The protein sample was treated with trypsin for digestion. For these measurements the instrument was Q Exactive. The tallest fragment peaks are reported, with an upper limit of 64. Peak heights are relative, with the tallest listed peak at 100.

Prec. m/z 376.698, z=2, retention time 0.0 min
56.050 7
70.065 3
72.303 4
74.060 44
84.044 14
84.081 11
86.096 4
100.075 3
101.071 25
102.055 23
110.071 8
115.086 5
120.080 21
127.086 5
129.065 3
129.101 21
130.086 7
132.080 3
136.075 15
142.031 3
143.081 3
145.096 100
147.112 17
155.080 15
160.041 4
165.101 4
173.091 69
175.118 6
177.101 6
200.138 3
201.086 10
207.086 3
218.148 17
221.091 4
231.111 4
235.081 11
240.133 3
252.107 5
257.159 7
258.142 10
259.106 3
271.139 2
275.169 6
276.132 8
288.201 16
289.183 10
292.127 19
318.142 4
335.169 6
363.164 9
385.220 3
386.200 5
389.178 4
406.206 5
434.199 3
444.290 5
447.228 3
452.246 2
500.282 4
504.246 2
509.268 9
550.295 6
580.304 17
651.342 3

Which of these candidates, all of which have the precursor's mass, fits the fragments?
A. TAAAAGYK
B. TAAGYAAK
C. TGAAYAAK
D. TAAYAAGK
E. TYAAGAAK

The answer is B. How many b and y ions match? 6 for A, 8 for B, 5 for C, 6 for D and 4 for E.

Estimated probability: 0.99
Annotated peaks:
mz,ion
74.060,a1
84.081,imm(K-NH3)
101.071,internal-AG-CO
115.086,internal-AA-CO
129.065,internal-AG
129.101,y1-H2O
130.086,y1-NH3
136.075,imm(Y)
143.081,internal-AA
145.096,a2
147.112,y1
155.080,b2-H2O
173.091,b2
200.138,y2-H2O
218.148,y2
221.091,internal-GY
289.183,y3
292.127,internal-AGY
363.164,internal-AAGY
452.246,y4
509.268,y5
580.304,y6
651.342,y7